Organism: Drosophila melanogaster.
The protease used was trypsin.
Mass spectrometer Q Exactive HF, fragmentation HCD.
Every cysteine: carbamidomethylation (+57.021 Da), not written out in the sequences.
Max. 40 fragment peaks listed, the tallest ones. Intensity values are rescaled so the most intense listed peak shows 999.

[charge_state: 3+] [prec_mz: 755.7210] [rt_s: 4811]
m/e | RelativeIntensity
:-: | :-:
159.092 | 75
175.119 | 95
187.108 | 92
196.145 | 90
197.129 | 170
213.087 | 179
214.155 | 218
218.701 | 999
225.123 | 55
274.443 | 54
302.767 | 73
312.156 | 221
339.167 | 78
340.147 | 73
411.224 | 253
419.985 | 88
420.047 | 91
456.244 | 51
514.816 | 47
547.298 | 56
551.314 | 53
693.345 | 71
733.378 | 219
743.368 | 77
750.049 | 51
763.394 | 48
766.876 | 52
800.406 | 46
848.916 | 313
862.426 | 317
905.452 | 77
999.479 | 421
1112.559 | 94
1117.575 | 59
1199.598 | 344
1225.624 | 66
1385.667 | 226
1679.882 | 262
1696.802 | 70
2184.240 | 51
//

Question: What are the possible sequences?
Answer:
1. QLDVLPDVWSLHEWSVWR | 99%

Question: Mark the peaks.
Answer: immonium W at 159.092, y1 at 175.119, internal SV at 187.108, internal PD at 213.087, a2 at 214.155, b2-NH3 at 225.123, internal PDV at 312.156, b3-H2O at 339.167, b3-NH3 at 340.147, b4 at 456.244, y4 at 547.298, b5-H2O at 551.314, y10²⁺ at 693.345, y5 at 733.378, precursor-NH3³⁺ at 750.049, b7-H2O at 763.394, b13²⁺ at 766.876, y13²⁺ at 848.916, y6 at 862.426, y14²⁺ at 905.452, y7 at 999.479, y8 at 1112.559, y9 at 1199.598, y10 at 1385.667, y13 at 1696.802

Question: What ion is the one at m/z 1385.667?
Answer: Peak m/z 1385.667 -> y10: the last 10 residues (WSLHEWSVWR), charge 1+.

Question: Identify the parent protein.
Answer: GH04973p (Dmel\CG10194, Q9VIV6), residues 165 to 182.

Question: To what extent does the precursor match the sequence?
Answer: +1.5 ppm, based on a calculated m/z of 755.7199.

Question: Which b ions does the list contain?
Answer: b4 and b13.